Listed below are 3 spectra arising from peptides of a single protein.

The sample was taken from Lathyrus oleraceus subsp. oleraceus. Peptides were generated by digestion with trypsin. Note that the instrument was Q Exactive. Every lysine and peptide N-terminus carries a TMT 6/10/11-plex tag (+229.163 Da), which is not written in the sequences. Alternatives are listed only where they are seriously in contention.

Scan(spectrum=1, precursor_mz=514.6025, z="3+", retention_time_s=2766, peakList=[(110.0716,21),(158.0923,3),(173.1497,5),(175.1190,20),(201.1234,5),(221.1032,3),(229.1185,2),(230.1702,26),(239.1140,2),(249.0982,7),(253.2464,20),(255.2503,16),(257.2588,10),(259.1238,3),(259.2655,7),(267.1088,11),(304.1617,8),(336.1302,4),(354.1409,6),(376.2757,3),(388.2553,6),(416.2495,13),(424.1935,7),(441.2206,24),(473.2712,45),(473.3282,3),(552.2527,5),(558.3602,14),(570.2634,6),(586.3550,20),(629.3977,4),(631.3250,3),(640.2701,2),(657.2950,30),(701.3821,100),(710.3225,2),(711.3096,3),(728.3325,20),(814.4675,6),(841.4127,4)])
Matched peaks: 110.0716 (imm H) | 158.0923 (y1-NH3+) | 175.1190 (y1+) | 201.1234 (int(ID-CO)) | 229.1185 (int(ID)) | 230.1702 (cleaved tag) | 239.1140 (int(EH-CO)) | 249.0982 (int(EH-H2O)) | 267.1088 (int(EH)) | 304.1617 (y2+) | 336.1302 (int(SEH-H2O)) | 354.1409 (int(SEH)) | 388.2553 (a1+) | 416.2495 (b1+) | 424.1935 (y3-NH3+) | 441.2206 (y3+) | 473.2712 (b2+) | 552.2527 (y4-H2O+) | 558.3602 (a3+) | 570.2634 (y4+) | 586.3550 (b3+) | 640.2701 (y5-NH3+) | 657.2950 (y5+) | 701.3821 (b4+) | 710.3225 (y6-H2O+) | 711.3096 (y6-NH3+) | 728.3325 (y6+) | 814.4675 (b5+) | 841.4127 (y7+)
Call: WGIDLASEHER, 99%

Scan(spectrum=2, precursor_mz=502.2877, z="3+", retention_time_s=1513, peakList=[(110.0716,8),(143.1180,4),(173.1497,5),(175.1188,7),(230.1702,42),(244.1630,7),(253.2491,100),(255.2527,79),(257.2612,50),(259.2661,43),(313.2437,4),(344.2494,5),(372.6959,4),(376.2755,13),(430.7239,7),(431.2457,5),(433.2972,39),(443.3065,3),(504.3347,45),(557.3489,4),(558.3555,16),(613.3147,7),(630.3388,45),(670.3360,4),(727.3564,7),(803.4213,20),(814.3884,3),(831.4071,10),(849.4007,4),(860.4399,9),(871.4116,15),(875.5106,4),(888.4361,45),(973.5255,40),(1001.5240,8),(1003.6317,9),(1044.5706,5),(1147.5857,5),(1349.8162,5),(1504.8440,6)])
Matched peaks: 230.1702 (cleaved tag) | 372.6959 (b5++) | 376.2755 (y1+) | 433.2972 (y2+) | 504.3347 (y3+) | 613.3147 (b3-NH3+) | 630.3388 (b3+) | 670.3360 (b4-NH3+) | 727.3564 (b5-NH3+) | 803.4213 (a6+) | 814.3884 (b6-NH3+) | 831.4071 (b6+) | 860.4399 (a7+) | 871.4116 (b7-NH3+) | 875.5106 (y8+) | 888.4361 (b7+) | 973.5255 (a8+) | 1001.5240 (b8+) | 1504.8440 (parent+)
Call: REDGGSGLAGK, 99%

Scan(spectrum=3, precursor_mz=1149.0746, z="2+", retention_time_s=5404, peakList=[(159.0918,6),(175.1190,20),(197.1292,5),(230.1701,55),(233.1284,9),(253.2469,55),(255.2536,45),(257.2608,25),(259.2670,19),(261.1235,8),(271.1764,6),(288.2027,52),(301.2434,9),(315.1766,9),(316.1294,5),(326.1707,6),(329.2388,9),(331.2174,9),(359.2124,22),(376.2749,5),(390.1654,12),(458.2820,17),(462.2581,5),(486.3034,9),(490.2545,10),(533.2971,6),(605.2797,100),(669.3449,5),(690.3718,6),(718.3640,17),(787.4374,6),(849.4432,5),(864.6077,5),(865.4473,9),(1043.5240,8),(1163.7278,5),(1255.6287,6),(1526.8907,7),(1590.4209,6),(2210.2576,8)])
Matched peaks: 159.0918 (imm W) | 175.1190 (y1+) | 197.1292 (int(PV)) | 230.1701 (cleaved tag) | 233.1284 (int(PY-CO)) | 261.1235 (int(PY)) | 271.1764 (y2-NH3+) | 288.2027 (y2+) | 316.1294 (int(EW)) | 326.1707 (int(DLP)) | 331.2174 (a1+) | 359.2124 (b1+) | 390.1654 (int(EPY)) | 462.2581 (a2+) | 490.2545 (b2+) | 605.2797 (b3+) | 690.3718 (a4+) | 718.3640 (b4+) | 1043.5240 (b7+)
Call: EMDLPVEPYEWYLDLR, 99%

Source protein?
asparagine--tRNA ligase (KIW84_070547, A0A9D4VGH7, Pisum sativum).

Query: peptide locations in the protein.
REDGGSGLAGK (40-50), WGIDLASEHER (436-446), EMDLPVEPYEWYLDLR (512-527).

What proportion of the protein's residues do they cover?
A total of 38 of 569 residues (7%).